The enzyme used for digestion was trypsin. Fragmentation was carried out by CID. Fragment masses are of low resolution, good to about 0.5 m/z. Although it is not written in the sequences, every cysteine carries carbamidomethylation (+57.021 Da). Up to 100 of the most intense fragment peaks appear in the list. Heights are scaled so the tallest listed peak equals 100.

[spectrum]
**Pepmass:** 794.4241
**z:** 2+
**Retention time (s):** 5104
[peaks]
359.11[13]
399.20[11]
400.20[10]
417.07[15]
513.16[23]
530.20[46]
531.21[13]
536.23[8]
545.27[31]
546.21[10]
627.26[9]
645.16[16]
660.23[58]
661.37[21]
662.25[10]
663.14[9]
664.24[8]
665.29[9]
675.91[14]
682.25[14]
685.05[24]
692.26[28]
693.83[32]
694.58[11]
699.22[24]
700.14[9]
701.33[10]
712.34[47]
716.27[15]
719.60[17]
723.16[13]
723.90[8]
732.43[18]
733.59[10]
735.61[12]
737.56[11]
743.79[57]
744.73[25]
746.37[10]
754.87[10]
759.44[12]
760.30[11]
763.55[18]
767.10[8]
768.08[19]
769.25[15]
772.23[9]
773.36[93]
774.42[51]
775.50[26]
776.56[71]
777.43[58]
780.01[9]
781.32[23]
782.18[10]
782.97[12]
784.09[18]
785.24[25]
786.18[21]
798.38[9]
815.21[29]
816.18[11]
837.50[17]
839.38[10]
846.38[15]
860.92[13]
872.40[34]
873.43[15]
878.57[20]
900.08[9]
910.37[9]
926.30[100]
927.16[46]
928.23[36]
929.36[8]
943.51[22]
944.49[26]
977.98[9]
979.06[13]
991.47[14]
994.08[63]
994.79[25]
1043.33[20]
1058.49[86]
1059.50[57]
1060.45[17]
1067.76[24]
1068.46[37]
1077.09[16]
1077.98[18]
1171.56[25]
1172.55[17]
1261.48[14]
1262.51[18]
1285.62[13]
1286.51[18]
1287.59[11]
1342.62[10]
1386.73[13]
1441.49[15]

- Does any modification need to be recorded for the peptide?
  No modification to report.

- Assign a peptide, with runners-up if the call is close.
  1. NSTNIDAVIDWLVK [0.99]

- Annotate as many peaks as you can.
  y3	359.11
b4	417.07
b5-NH3	513.16
b5	530.20
b5 13C	531.21
y4	545.27
y4 13C	546.21
b6-H2O	627.26
b6	645.16
y5	660.23
y5 13C	661.37
y12^2+	693.83
b7-NH3	699.22
b7-NH3 13C	700.14
b7	716.27
y6	773.36
y6 13C	774.42
prec-H2O^2+	785.24
b8	815.21
b8 13C	816.18
y7	872.40
y7 13C	873.43
b9-H2O	910.37
y8	943.51
b10	1043.33
y9	1058.49
y9 13C	1059.50
y10	1171.56
y10 13C	1172.55
y11	1285.62
b12	1342.62
y12	1386.73

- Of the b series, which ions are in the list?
  b4, b5, b6, b7, b8, b10 and b12.

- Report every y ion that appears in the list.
  y3, y4, y5, y6, y7, y8, y9, y10, y11 and y12.

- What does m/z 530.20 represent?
  m/z 530.20 is identified as b5, representing the first 5 residues (NSTNI), charge 1+.

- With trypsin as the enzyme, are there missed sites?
  None were missed.